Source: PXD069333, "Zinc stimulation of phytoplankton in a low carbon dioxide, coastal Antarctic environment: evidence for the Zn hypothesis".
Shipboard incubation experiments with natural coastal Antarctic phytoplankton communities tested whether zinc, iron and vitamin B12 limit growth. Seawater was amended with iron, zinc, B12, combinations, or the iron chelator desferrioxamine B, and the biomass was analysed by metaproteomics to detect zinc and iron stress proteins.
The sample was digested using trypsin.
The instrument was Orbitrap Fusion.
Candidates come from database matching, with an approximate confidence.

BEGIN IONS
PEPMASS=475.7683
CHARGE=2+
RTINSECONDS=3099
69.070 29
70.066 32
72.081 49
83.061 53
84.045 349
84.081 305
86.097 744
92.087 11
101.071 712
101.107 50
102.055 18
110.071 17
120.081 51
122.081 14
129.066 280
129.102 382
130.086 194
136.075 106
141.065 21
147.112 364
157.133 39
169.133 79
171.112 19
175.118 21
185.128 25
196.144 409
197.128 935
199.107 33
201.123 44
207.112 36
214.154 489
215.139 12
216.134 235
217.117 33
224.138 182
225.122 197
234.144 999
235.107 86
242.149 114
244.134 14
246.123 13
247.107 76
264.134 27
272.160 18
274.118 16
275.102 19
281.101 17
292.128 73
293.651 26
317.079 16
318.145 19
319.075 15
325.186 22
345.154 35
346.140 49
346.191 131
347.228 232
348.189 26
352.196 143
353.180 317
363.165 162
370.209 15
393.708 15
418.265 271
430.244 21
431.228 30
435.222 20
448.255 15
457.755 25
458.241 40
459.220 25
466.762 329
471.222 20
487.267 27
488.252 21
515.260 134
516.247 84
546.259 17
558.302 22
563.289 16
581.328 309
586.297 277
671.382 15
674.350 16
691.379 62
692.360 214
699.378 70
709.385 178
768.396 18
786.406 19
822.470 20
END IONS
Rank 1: QIQYAISK (confidence 0.99)
Mods: none | Error: -1.3 ppm | Matched intensity: 76% | Cleavages seen: 7 of 7 | Precursor neutral mass: 949.522 Da | Order not fixed by the main ion series: none
Peak identities: 234.144 y2; 86.097 imm. L/I; 101.071 a1; 214.154 a2; 129.102 y1-H2O; 147.112 y1; 84.045 imm. Q-NH3; 466.762 parent-H2O^2; 353.180 b3-NH3; 581.328 y5; 84.081 imm. K-NH3; 586.297 b5-H2O; 418.265 y4; 216.134 y2-H2O; 347.228 y3; 692.360 y6-NH3; 225.122 b2-NH3; 130.086 y1-NH3; 224.138 b2-H2O; 709.385 y6; 363.165 int(QYA); 352.196 b3-H2O; 515.260 b4-H2O; 346.191 y6-H2O^2; 242.149 b2; 136.075 imm. Y; 235.107 int(YA); 516.247 b4-NH3; 292.128 int(QY); 699.378 b6-H2O; 691.379 y6-H2O; 101.107 imm. K; 201.123 y4-NH3^2; 157.133 int(AI-CO); 207.112 int(YA-CO); 217.117 y2-NH3; 264.134 int(QY-CO); 348.189 int(YAI); 185.128 int(AI); 822.470 y7; 435.222 int(YAIS); 786.406 b7-H2O; 272.160 int(AIS); 370.209 b3